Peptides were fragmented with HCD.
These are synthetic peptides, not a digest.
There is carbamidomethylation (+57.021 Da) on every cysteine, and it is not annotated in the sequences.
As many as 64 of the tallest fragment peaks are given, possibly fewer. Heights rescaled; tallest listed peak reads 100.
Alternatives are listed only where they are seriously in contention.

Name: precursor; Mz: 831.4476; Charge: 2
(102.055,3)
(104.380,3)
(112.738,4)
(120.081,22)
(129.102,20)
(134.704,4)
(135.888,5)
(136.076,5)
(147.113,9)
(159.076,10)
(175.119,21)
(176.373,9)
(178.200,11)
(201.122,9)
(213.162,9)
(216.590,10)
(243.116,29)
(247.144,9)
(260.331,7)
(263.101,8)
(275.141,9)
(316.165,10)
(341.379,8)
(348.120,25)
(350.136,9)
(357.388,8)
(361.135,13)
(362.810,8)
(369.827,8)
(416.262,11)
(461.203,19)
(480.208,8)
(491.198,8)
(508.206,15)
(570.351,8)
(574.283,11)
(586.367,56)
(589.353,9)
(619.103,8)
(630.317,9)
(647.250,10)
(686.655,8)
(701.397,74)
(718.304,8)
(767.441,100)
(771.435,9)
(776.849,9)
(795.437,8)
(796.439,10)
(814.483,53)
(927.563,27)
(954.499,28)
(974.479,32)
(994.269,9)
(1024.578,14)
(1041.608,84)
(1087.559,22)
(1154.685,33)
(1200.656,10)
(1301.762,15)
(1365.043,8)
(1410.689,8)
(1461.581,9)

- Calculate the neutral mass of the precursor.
  1660.881 Da. Working: subtract the proton mass 1.00728 from the m/z, then multiply by 2.

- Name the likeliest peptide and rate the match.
  ASSDFINLLDGLLQR [99%]

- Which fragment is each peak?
  120.081 -> immonium F, 159.076 -> b2, 175.119 -> y1, 263.101 -> int. DF, 350.136 -> int. SDF, 361.135 -> b4, 416.262 -> y3, 480.208 -> a5, 508.206 -> b5, 586.367 -> y5, 701.397 -> y6, 718.304 -> b7-17, 814.483 -> y7, 927.563 -> y8, 1024.578 -> y9-17, 1041.608 -> y9, 1154.685 -> y10, 1301.762 -> y11